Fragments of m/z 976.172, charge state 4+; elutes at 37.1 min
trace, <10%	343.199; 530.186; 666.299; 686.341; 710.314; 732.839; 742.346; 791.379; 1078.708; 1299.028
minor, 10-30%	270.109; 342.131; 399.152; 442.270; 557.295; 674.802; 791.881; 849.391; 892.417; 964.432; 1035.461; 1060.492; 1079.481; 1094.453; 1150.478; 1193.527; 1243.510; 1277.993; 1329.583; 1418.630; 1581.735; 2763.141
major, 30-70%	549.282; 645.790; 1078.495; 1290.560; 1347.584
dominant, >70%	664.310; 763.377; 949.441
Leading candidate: KVDVDEYDENKFVDEEDGGDGQAGPDEGEVDSC[Propionamide]LR
Confidence: confident
Modified residues: propionamide on C33; Formula: C160H241N43O69S; Calculated monoisotopic mass: 3900.6392 Da; Explained intensity: 85%; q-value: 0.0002; Neutral mass: 3900.659 Da
What each peak is: 949.441 (y(8)), 763.377 (y(6)), 664.310 (y(5)), 549.282 (y(4)), 1347.584 (y(12)), 645.790 (y(11)^2), 1290.560 (y(11)), 1078.495 (y(9)), 270.109 (internal GPD), 342.131 (internal PDE), 399.152 (internal GPDE), 892.417 (y(7)), 964.432 (b(8)), 849.391 (b(7)), 1193.527 (y(10)), 791.881 (b(13)^2 isotope), 1329.583 (y(12)-18), 557.295 (b(5)), 442.270 (b(4)), 1418.630 (y(13)), 1094.453 (y(21)-18^2), 1035.461 (b(17)^2), 1060.492 (y(9)-18), 1581.735 (b(13)), 686.341 (b(6)), 343.199 (b(3)), 791.379 (b(13)^2), 732.839 (b(12)-18^2)

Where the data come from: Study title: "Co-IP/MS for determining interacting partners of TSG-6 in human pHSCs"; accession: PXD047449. The analysed material came from Homo sapiens. Experimental condition: material: primary hepatic stellate cells; treatment: vehicle (PBS); time: 1 h; extract: anti-His tag co-immunoprecipitation. Cleaved with trypsin. How were the spectra acquired? On Orbitrap Fusion, using HCD.